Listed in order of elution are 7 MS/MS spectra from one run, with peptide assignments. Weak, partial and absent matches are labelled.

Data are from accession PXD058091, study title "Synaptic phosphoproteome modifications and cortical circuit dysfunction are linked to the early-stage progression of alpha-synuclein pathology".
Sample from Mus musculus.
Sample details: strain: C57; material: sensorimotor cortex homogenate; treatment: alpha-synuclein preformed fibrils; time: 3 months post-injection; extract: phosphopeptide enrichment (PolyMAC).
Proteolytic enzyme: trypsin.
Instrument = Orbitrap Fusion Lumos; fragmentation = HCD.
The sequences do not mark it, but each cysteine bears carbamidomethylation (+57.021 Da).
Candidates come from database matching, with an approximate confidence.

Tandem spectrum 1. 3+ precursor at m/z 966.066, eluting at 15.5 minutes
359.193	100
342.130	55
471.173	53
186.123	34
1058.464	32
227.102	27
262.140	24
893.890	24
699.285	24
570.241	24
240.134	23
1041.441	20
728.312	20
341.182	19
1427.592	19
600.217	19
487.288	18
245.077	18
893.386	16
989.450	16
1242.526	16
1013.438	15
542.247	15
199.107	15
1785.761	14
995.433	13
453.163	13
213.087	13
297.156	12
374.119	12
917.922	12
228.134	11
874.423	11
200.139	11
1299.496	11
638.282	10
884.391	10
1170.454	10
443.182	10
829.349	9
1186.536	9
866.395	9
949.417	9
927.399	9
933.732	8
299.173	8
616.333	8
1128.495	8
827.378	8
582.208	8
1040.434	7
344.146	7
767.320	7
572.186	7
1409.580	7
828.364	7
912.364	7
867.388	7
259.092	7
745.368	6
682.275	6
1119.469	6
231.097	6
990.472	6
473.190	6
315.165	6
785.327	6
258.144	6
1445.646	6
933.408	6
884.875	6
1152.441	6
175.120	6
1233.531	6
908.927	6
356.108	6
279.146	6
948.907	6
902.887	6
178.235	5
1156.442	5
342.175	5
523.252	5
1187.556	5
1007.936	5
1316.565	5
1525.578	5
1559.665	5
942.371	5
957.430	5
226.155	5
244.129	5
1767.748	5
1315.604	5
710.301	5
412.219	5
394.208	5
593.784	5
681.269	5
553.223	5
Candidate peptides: {"EGKPEDEVEPEDEEKS[Phospho]DEEEKPDK": "98%"}
Peak identities:
244.129  y2-18
262.140  y2
297.156  b3-18
315.165  b3
341.182  y3-18
342.130  internal-PED
344.146  internal-DEV
356.108  internal-EDE-18
359.193  y3
374.119  internal-EDE
394.208  b4-18
412.219  b4
471.173  internal-PEDE
473.190  internal-EDEV
487.288  y4
523.252  b5-18
570.241  internal-PEDEV
593.784  y10-98(2+)
600.217  internal-PEDEE
616.333  y5
638.282  b6-18
699.285  internal-PEDEVE
728.312  internal-PEDEEK
745.368  y6
767.320  b7-18
785.327  b7
866.395  b8-18
867.388  b8-17
874.423  y7
884.391  b8
893.386  y15-98(2+)
893.890  y15-98(2+) iso1
933.408  precursor-98(3+)
942.371  y15(2+)
989.450  y8
995.433  b9-18
1013.438  b9
1058.464  y9-98
1156.442  y9
1186.536  y10-98
1242.526  y21-98(2+)
1315.604  y11-98
1525.578  y12-17
1559.665  y13-98
1785.761  y15-98

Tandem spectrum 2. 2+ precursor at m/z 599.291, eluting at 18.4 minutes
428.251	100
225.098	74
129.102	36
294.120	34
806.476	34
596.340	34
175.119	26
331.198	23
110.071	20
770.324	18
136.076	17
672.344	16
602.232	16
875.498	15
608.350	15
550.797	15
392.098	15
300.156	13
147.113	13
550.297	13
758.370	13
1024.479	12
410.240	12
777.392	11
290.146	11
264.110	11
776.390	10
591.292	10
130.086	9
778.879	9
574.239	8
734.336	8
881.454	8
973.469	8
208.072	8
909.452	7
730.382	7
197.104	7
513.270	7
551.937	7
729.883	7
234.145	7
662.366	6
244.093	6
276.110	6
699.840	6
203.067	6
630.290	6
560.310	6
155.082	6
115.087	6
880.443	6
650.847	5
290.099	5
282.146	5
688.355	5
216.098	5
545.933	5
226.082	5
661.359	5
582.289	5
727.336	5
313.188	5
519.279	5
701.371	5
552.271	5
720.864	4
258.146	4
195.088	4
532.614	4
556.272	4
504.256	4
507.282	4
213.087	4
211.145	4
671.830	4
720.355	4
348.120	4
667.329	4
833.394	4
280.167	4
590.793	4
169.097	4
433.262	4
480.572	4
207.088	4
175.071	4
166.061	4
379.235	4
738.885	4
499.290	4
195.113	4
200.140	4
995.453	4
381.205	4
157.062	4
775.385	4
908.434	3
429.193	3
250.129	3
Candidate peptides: {"SHS[Phospho]PLPAPPSK": "99%"}
Peak identities:
110.071  immonium H
129.102  y1-18
130.086  y1-17
147.113  y1
169.097  internal-PA
195.113  internal-PP
197.104  a2
207.088  b2-18
211.145  internal-PL
225.098  b2
234.145  y2
282.146  internal-PPS
294.120  b3-98
313.188  y3-18
331.198  y3
379.235  internal-PLPA
392.098  b3
410.240  y4-18
428.251  y4
499.290  y5
504.256  b5-98
550.297  precursor-98(2+)
550.797  precursor-98(2+) iso1
574.239  a5
596.340  y6
602.232  b5
672.344  b7-98
770.324  b7
806.476  y8
875.498  y9-98
973.469  y9

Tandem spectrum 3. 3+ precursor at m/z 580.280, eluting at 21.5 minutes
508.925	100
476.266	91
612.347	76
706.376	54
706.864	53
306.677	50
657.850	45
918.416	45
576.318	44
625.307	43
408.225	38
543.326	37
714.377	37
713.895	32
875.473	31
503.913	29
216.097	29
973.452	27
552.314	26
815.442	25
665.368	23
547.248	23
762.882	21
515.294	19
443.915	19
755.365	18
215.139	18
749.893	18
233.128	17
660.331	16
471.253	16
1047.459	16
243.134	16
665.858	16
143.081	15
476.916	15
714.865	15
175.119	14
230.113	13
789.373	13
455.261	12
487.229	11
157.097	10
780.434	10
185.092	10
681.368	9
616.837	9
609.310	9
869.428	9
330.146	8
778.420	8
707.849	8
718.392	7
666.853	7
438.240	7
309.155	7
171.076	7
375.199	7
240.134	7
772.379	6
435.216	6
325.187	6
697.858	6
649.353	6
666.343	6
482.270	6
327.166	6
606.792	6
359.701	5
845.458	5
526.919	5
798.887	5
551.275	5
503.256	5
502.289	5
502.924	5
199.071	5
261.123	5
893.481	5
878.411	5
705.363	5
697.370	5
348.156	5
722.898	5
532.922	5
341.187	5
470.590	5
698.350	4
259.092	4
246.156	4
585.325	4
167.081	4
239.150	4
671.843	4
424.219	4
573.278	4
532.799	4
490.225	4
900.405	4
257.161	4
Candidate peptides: {"AASPYSQRPAS[Phospho]PTAVR": "99%"}
Peak identities:
143.081  b2
175.119  y1
230.113  b3
257.161  y2-17
306.677  y6-98(2+)
309.155  b4-18
327.166  b4
330.146  internal-SPY-18
348.156  internal-SPY
490.225  b5
503.913  y13(3+)
532.799  y10-98(2+)
532.922  y14(3+)
543.326  y5
573.278  y10-17(2+)
576.318  y11-98(2+)
612.347  y6-98
625.307  y11(2+)
657.850  y12-98(2+)
706.376  y13-98(2+)
749.893  y14-98(2+)
755.365  y13(2+)
780.434  y8-98
798.887  y14(2+)
878.411  y8
Likely co-fragmented peptide: IEEELGDEAR/2 at m/z 580.78, with b2 243.134, y2 246.156, y3 375.199, y5 547.248, y6 660.331, y7 789.373, y8 918.416, y9 1047.459

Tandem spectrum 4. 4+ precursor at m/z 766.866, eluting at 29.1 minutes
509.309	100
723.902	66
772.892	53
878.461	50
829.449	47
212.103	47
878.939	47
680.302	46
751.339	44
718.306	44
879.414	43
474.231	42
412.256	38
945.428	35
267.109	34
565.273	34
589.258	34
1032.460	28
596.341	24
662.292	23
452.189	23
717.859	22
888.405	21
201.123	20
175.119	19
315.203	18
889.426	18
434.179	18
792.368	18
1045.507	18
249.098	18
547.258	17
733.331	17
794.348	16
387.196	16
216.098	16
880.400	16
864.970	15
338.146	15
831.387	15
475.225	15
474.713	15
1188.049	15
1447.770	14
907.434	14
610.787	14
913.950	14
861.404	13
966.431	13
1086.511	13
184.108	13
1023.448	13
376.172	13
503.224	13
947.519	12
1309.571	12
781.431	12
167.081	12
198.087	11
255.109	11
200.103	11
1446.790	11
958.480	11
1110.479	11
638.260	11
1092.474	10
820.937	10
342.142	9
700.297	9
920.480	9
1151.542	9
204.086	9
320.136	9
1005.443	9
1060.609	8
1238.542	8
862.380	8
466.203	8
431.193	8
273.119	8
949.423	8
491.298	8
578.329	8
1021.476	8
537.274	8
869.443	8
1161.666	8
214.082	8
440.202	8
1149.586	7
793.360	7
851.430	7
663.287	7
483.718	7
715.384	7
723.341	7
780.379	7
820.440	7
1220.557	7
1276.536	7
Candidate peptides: {"EHANIDAQSGSQAPNPSTTIS[Phospho]PGKSPPPAK": "85%", "EHANIDAQSGSQAPNPSTTISPGKS[Phospho]PPPAK": "15%"}
Peak identities (first sequence):
184.108  internal-PN-28
198.087  internal-QS-18
200.103  internal-AQ
201.123  y2-17
212.103  internal-PN
216.098  internal-QS
249.098  b2-18
255.109  internal-QSG-18
267.109  b2
273.119  internal-QSG
315.203  y3
320.136  b3-18
338.146  b3
376.172  b7(2+)
412.256  y4
431.193  b8-18(2+)
434.179  b4-18
440.202  b8(2+)
452.189  b4
474.713  b9-18(2+)
483.718  b9(2+)
503.224  b10-18(2+)
509.309  y5
537.274  a5
547.258  b5-18
565.273  b5
578.329  y6-18
596.341  y6
662.292  b6-18
680.302  b6
723.341  a7
723.902  y15-98(2+)
733.331  b7-18
751.339  b7
772.892  y15(2+)
829.449  y17-98(2+)
864.970  y18-98(2+)
913.950  y18(2+)
966.431  b9
1005.443  b10-18
1023.448  b10
1045.507  y10
1060.609  y11-98
1092.474  b11-18
1110.479  b11
1161.666  y12-98
1238.542  b12
1309.571  b13
1446.790  y15-98

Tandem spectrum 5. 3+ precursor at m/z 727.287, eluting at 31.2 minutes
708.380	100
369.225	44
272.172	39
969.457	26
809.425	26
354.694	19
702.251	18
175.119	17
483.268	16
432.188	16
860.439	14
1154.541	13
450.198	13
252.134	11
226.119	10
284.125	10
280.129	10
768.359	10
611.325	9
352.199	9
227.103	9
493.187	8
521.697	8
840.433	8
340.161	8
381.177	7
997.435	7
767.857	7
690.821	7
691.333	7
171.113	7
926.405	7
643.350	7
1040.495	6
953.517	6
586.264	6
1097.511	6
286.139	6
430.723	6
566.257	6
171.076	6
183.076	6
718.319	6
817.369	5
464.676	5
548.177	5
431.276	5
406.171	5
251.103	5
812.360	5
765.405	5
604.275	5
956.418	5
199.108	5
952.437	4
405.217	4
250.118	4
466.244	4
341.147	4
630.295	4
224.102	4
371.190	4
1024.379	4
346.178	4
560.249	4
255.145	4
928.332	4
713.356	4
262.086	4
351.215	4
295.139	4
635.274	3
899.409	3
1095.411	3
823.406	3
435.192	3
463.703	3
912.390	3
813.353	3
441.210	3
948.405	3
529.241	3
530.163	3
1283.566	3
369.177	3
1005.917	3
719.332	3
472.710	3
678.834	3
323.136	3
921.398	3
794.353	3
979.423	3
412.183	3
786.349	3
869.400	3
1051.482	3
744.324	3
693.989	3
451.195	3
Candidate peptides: {"[Acetyl]-AS[Phospho]PTS[Phospho]PGPEGGACTPQNPPR": "95%"}
Peak identities:
171.113  internal-PT-28
175.119  y1
183.076  b2-98
199.108  internal-PT
226.119  internal-PQ
227.103  internal-PE
252.134  internal-PGP
255.145  y2-17
262.086  internal-CT
272.172  y2
280.129  b3-98
284.125  internal-GPE
340.161  internal-PQN
341.147  internal-GPEG
346.178  y6-17(2+)
351.215  y3-18
352.199  y3-17
354.694  y6(2+)
369.225  y3
381.177  b4-98
405.217  y7(2+)
412.183  internal-PEGGA
441.210  internal-TPQN
466.244  y4-17
483.268  y4
548.177  b5-98
611.325  y5
690.821  y13(2+)
702.251  b7-98
708.380  y6
719.332  y14(2+)
767.857  y15(2+)
768.359  y15(2+) iso1
809.425  y7
952.437  y8-17
969.457  y8
1040.495  y9
1097.511  y10
1154.541  y11
1283.566  y12

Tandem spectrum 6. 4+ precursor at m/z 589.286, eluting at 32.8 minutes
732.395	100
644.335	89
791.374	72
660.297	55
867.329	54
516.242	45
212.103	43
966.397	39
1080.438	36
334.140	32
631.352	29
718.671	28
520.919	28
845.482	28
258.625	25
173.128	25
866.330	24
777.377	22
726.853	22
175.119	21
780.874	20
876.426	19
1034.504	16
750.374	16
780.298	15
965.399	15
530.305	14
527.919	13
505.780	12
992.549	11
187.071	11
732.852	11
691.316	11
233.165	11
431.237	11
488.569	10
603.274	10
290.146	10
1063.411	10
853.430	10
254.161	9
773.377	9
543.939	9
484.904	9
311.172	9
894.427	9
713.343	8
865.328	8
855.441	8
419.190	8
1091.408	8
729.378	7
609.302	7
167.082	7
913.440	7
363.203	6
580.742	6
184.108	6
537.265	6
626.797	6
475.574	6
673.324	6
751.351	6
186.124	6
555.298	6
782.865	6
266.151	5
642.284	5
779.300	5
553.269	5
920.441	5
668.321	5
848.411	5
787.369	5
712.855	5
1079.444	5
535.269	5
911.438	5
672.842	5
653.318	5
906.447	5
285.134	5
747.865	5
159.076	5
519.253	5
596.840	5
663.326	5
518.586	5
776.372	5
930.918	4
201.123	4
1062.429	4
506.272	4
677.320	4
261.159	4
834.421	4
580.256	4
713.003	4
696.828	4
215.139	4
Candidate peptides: {"SLHRPFDDREAQELGSPEDR": "99%"}
Peak identities:
173.128  a2
175.119  y1
201.123  b2
258.625  y4(2+)
290.146  y2
419.190  y3
484.904  b12(3+)
516.242  y4
527.919  b13(3+)
603.274  y5
642.284  y6-18
660.297  y6
718.671  y18(3+)
726.853  b12(2+)
751.351  y13(2+)
773.377  y7
782.865  b13-17(2+)
791.374  b13(2+)
853.430  b7
876.426  b15(2+)
911.438  b16-17(2+)
930.918  y16(2+)

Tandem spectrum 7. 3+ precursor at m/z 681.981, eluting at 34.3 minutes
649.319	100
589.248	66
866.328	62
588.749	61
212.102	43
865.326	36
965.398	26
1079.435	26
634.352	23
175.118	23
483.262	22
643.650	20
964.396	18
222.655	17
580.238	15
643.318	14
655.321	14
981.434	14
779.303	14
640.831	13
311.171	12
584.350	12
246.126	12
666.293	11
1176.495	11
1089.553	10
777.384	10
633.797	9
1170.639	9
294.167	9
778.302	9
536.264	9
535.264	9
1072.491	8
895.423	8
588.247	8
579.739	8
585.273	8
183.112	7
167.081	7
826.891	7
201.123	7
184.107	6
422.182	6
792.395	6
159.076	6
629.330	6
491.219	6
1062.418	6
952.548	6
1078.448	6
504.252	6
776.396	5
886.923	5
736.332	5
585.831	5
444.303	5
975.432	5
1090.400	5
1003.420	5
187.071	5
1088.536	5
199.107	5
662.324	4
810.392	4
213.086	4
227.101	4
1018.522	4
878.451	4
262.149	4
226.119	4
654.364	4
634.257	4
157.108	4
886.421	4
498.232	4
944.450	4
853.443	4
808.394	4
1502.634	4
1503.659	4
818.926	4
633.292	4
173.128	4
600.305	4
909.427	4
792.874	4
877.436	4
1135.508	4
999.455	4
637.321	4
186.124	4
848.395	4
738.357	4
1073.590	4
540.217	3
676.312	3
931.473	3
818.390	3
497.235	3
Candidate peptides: {"RHS[Phospho]TSDLSDATFSDIRR": "75%", "RHSTS[Phospho]DLSDATFSDIRR": "15%", "RHST[Phospho]SDLSDATFSDIRR": "10%"}
Peak identities (first sequence):
157.108  y1-18
175.118  y1
222.655  y3(2+)
294.167  b2
444.303  y3
483.262  y8(2+)
491.219  b9-98(2+)
540.217  b9(2+)
629.330  y5-17
640.831  y11(2+)
649.319  precursor-98(3+)
666.293  b6-98
676.312  precursor-17(3+)
776.396  y6-17
792.395  y14(2+)
826.891  y15-98(2+)
886.421  b16-98(2+)
886.923  b16-98(2+) iso1
895.423  y16-98(2+)
964.396  b8
981.434  b9-98
1502.634  b14-98